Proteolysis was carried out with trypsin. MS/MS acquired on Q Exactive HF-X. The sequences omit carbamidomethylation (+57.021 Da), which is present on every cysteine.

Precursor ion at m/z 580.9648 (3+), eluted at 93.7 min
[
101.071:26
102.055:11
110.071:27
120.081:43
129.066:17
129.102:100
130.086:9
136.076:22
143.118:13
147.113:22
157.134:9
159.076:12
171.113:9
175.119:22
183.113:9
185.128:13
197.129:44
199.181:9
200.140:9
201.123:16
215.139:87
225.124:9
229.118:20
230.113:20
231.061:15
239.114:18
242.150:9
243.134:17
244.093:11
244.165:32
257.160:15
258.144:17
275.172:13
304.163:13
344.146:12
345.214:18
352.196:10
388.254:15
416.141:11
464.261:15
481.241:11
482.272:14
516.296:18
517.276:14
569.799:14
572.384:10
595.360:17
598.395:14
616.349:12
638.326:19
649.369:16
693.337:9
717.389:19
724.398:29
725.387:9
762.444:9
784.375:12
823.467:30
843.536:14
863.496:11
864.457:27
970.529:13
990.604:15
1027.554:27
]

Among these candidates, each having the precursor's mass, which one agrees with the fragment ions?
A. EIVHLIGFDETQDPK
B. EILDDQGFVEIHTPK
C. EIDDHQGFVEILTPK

B. A count of matched b and y ions gives 4 for A, 11 for B and 4 for C.

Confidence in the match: near certain
Peak identities: 147.113 y1 +K, 244.165 y2 +P, 345.214 y3 +T, 482.272 y4 +H, 595.360 y5 +I, 724.398 y6 +E, 823.467 y7 +V, 970.529 y8 +F, 1027.554 y9 +G, 693.337 y12++ +DDQ, 243.134 b2 +EI, 129.102 y1-H2O, 130.086 y1-NH3, 464.261 y4-H2O, 569.799 y10-NH3++, 225.124 b2-H2O, 102.055 a1, 215.139 a2, 304.163 int(GFV), 344.146 int(LDD), 352.196 int(IHT), 416.141 int(DDQG), 481.241 int(EIHT), 101.071 Imm-Q, 110.071 Imm-H, 120.081 Imm-F